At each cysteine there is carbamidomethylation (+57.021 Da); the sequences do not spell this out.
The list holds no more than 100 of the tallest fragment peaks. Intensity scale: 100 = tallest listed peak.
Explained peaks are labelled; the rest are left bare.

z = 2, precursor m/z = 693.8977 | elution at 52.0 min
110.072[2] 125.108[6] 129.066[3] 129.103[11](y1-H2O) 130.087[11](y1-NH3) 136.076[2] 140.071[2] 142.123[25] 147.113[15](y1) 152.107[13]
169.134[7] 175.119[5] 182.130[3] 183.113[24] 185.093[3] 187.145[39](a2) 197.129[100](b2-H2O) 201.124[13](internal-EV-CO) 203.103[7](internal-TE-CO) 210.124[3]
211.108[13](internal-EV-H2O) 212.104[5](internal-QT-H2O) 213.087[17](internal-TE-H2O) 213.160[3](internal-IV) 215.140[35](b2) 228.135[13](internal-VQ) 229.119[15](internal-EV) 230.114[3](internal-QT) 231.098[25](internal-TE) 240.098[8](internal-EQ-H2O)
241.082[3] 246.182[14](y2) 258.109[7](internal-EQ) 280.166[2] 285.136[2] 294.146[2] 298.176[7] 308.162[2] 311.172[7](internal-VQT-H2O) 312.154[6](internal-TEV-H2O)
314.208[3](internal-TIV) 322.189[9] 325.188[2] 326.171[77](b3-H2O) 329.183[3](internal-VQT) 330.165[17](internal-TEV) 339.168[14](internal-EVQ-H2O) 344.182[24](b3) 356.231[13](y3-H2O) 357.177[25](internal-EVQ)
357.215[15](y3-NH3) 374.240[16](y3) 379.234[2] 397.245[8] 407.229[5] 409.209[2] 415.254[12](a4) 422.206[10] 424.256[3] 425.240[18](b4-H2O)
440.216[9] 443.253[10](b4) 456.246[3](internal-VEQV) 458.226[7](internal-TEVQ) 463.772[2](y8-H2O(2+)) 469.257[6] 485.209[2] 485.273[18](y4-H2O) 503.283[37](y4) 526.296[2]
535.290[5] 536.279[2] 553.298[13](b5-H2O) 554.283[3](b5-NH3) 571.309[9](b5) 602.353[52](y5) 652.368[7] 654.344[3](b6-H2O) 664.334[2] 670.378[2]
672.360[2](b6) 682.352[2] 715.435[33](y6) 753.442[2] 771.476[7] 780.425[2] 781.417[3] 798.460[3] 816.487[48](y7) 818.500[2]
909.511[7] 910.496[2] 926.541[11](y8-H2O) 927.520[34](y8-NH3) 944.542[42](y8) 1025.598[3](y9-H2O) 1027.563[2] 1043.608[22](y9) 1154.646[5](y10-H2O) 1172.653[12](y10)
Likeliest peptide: LTEVQTIVEQVK [secure, 99%]
Formula: C61H107N15O21; Calculated monoisotopic mass: 1385.7766 Da; Precursor mass error: +3.1 ppm; Share of listed intensity explained: 81%; Species: Homo sapiens; Measured neutral mass: 1385.781 Da

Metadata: The specimen is from Homo sapiens. Fragmentation used: HCD.